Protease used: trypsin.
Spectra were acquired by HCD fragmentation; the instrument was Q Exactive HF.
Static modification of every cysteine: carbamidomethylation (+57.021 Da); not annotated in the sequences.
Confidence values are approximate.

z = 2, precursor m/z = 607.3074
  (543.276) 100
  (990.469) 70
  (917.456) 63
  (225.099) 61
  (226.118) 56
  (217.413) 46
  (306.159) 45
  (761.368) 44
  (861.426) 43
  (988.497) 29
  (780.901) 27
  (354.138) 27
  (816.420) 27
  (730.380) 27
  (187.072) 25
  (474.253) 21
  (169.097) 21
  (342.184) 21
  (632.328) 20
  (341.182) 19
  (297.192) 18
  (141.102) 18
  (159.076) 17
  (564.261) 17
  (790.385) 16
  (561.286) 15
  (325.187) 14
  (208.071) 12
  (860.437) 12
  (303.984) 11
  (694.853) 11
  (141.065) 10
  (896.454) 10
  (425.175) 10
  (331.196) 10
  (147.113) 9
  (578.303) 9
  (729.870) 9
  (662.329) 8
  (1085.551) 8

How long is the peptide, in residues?
It contains 13 residues.

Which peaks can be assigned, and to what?
* 147.113 = y1 +K
* 474.253 = y4 +PTE
* 561.286 = y5 +S
* 632.328 = y6 +A
* 761.368 = y7 +E
* 860.437 = y8 +V
* 917.456 = y9 +G
* 988.497 = y10 +A
* 1085.551 = y11 +P
* 543.276 = y11++
* 226.118 = b3 +GAP
* 325.187 = PAGV internal

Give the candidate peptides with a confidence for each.
GAPAGVEASPTEK, probability 0.99

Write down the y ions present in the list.
y1, y4, y5, y6, y7, y8, y9, y10 and y11.